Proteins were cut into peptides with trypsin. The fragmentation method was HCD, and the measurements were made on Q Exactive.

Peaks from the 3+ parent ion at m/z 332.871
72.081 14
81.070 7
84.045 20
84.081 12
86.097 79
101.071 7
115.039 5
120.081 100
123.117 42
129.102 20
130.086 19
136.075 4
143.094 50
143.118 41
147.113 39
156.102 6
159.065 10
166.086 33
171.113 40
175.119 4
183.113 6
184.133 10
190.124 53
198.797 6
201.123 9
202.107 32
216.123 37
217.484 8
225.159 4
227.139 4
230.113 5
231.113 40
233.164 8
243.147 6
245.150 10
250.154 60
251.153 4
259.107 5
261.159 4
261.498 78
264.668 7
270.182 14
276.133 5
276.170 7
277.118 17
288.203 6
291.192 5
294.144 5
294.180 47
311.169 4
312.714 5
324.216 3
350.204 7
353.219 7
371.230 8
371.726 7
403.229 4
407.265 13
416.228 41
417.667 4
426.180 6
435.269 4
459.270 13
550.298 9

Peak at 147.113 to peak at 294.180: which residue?
Observed 147.067, residue mass 147.068, matched to phenylalanine (F).

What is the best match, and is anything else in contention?
KKWFLFK (confidence 90%)

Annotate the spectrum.
immonium K-NH3 84.08, immonium L/I 86.10, immonium F 120.08, b2++ 129.10, y1-NH3 130.09, y1 147.11, y2-H2O 276.17, y2 294.18, y3 407.27

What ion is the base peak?
m/z 120.081 represents immonium F, namely the immonium ion of phenylalanine.